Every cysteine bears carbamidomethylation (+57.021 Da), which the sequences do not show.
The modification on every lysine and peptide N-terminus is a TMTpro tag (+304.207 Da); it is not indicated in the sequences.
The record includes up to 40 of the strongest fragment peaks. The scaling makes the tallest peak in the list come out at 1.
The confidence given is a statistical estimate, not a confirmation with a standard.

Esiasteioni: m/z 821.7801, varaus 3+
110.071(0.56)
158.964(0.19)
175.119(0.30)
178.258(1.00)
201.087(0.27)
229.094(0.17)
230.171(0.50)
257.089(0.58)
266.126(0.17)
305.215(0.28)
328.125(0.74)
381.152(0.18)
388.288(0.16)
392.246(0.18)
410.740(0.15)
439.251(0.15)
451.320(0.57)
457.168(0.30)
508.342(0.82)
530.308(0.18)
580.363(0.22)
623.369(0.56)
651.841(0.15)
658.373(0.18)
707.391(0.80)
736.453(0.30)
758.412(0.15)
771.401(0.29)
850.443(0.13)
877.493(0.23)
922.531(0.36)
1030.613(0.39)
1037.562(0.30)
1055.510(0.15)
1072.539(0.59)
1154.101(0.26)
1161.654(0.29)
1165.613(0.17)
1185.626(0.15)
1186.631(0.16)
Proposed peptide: SVSELPIMHQDWLN[+0.9840]GK [99%]
PTMs: deamidation on N14
Share of listed intensity explained: 48%
Backbone bonds with an ion: 11 of 15
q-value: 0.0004
Ion assignments: Imm-H (110.07), internal-HQ (266.13), intact tag (305.22), internal-HQD (381.15), b(1) (392.25), y(1) (451.32), y(2) (508.34), y(3) (623.37), y(8)^2+ (651.84), b(4) (707.39), y(4) (736.45), b(11)^2+ (771.40), y(5) (922.53), b(7) (1030.61), y(6) (1037.56), b(8) (1161.65), y(7) (1165.61)

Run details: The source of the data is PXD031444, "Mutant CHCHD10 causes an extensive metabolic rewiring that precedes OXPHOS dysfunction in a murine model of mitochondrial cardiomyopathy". Sampled organism(s): Mus musculus. Sample conditions: material: heart. Peptides were generated by digestion with trypsin. Recorded with HCD fragmentation (instrument: Orbitrap Fusion Lumos).